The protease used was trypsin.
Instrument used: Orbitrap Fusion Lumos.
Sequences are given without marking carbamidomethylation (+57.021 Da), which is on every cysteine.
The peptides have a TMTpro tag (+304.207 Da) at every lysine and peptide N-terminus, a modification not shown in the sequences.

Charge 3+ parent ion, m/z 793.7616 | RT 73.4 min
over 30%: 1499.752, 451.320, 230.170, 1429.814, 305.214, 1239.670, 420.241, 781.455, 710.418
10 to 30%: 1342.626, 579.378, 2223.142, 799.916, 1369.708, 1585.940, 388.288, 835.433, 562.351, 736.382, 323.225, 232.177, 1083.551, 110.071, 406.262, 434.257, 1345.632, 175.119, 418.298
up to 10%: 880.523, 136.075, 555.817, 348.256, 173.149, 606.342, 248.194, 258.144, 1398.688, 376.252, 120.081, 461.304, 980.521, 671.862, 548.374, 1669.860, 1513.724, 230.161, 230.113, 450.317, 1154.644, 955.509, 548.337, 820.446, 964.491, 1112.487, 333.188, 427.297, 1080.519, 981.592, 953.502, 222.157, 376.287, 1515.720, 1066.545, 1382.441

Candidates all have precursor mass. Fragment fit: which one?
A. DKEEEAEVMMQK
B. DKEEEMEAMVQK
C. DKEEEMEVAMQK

C. Counting the matched b and y ions gives 11 for A, 10 for B and 15 for C.

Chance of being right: 99%
Interpreted peaks: [(451.32, "y1 +K"), (579.38, "y2 +Q"), (710.42, "y3 +M"), (781.46, "y4 +A"), (880.52, "y5 +V"), (1398.69, "y9"), (980.52, "y11++ +KE"), (420.24, "b1 +D"), (981.59, "b3 +KE"), (555.82, "b4++ +E"), (1239.67, "b5 +E"), (1499.75, "b7 +ME"), (799.92, "b8++ +V"), (1669.86, "b9 +A"), (835.43, "b9++"), (562.35, "y2-NH3"), (305.21, "cleaved tag")]